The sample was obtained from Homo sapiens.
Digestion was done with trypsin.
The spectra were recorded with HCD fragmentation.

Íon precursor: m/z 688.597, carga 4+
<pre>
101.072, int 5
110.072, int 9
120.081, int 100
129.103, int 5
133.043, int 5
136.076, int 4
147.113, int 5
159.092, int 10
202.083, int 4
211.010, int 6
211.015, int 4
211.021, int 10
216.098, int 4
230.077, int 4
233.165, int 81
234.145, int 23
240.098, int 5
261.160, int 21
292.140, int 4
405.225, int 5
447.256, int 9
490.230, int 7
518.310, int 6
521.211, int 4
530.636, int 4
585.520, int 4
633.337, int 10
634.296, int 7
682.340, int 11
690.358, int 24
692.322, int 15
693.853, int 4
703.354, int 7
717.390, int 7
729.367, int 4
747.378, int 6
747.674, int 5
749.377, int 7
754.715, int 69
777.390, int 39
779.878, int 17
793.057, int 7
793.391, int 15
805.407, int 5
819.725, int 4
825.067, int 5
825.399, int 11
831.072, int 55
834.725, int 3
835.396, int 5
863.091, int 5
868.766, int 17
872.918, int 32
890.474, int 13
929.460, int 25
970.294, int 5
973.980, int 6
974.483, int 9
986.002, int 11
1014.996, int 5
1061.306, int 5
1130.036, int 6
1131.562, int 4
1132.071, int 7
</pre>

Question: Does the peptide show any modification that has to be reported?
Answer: Nope.

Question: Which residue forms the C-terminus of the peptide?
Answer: Lysine [K].

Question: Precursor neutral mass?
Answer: It comes to 2750.359 Da, via (m/z − 1.00728) × 4.

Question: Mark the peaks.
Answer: 147.113: y1, 234.145: y2, 692.322: y7, 805.407: y8, 693.853: y13^2+, 779.878: y15^2+, 872.918: y16^2+, 929.460: y17^2+, 986.002: y18^2+, 703.354: y19^3+, 1131.562: y21^2+, 754.715: y21^3+, 793.057: y22^3+, 831.072: y23^3+, 868.766: y24^3+, 261.160: b2, 490.230: b4, 973.980: b17^2+, 129.103: y1-H2O, 233.165: a2, 202.083: ND-CO internal, 216.098: SQ internal, 230.077: ND internal, 292.140: PGH internal, 405.225: PGHL internal, 518.310: PGHLL internal, 101.072: immonium Q, 110.072: immonium H, 120.081: immonium F, 159.092: immonium W, 793.391: y22^3+ 13C, 974.483: b17^2+ 13C, 1132.071: y21^2+ 13C

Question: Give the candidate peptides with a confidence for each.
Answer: FLNDPGHLLWGDRPEAQLGSQADSK 0.99